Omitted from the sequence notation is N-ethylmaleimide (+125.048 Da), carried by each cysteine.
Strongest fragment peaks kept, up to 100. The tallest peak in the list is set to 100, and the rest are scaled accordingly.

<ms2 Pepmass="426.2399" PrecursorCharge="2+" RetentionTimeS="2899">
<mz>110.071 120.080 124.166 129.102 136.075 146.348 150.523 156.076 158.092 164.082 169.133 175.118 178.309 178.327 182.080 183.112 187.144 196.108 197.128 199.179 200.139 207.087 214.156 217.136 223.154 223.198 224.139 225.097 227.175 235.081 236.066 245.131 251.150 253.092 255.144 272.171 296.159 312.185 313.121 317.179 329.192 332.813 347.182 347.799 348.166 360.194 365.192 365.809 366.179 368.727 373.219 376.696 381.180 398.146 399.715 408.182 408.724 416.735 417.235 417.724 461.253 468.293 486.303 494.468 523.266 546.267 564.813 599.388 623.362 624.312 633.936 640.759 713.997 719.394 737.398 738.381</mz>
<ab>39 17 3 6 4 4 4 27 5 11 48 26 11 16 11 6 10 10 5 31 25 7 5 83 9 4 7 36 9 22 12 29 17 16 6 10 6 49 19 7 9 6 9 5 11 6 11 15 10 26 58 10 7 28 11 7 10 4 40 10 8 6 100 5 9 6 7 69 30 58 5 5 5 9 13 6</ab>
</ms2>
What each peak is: 175.118 (y1 +R) | 272.171 (y2 +P) | 373.219 (y3 +T) | 486.303 (y4 +L) | 623.362 (y5 +H) | 312.185 (y5++) | 366.179 (b3 +LDH) | 158.092 (y1-NH3) | 255.144 (y2-NH3) | 468.293 (y4-H2O) | 348.166 (b3-H2O) | 461.253 (b4-H2O) | 417.235 (precursor-H2O++) | 417.724 (precursor-NH3++) | 110.071 (immonium H)
Assignment: LDHLTPR [very high]
Molecular formula: C37H62N12O11; Calculated mass: 850.4661 Da; Precursor mass error: -1.0 ppm; Bonds covered: 5 of 6

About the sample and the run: Organisms in this study: Yarrowia lipolytica and Rhodotorula toruloides. Conditions of this sample: strain: IFO0880; material: cells; method: label-free data-dependent acquisition, Orbitrap Fusion Lumos. Proteins were cut into peptides with trypsin. Ion dissociation was performed by HCD.